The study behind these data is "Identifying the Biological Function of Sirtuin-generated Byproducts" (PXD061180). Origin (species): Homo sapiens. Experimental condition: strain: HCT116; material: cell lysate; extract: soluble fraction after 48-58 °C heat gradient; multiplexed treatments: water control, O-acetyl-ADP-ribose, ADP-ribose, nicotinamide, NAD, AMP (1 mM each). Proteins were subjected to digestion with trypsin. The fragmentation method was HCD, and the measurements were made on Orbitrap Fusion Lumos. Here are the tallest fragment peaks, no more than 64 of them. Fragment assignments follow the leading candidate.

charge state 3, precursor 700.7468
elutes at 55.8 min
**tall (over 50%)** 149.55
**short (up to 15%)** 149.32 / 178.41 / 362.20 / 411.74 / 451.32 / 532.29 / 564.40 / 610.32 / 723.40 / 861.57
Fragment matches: 451.32 -> y1, 564.40 -> y2, 861.57 -> y5, 610.32 -> b3, 723.40 -> b4
Proposed peptide: (tmtpro)-SAM(ox)LVSTAASPSLIK(tmtpro), fairly high
PTMs: a TMTpro tag on the N-terminus, oxidation on M3 and a TMTpro tag on K15; Theoretical neutral mass: 2099.2157 Da; Explained intensity: 9%; Backbone bonds with an ion: 5 of 14; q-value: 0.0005; Protein match: Lamina-associated polypeptide 2, isoform alpha (TMPO, P42166); Protein positions: 301-315; Protein's organism: Homo sapiens; Termini: one end was not made by the enzyme